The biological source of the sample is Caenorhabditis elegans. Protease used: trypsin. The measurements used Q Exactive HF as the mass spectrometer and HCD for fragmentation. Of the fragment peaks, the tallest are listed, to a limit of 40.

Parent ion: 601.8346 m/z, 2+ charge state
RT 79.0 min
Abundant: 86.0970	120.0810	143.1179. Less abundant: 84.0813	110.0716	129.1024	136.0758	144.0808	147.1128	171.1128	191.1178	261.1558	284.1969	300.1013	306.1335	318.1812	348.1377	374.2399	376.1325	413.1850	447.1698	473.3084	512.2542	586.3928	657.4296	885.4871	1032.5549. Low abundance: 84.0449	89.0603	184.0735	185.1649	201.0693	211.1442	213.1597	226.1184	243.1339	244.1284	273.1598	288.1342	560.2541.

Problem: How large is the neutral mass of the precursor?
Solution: 1201.655 Da; that is (m/z − 1.00728) times 2.

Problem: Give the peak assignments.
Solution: 147.1128 y1, 261.1558 y2, 374.2399 y3, 473.3084 y4, 586.3928 y5, 657.4296 y6, 885.4871 y7, 1032.5549 y8, 171.1128 b2, 318.1812 b3, 129.1024 y1-H2O, 244.1284 y2-NH3, 143.1179 a2, 185.1649 int IV-CO, 213.1597 int IV, 284.1969 int AIV, 300.1013 int C[Nethylmaleimide]A, 348.1377 int FC[Nethylmaleimide]-CO, 376.1325 int FC[Nethylmaleimide], 413.1850 int C[Nethylmaleimide]AI, 447.1698 int FC[Nethylmaleimide]A, 512.2542 int C[Nethylmaleimide]AIV, 560.2541 int LFC[Nethylmaleimide]A, 84.0813 K-NH3 immonium, 86.0970 L/I immonium, 120.0810 F immonium

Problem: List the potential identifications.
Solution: GLFC[Nethylmaleimide]AIVINK - 99%

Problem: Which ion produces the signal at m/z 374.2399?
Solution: At m/z 374.2399: y3, corresponding to the last 3 residues (INK), charge 1+.

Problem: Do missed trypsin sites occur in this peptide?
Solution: None present.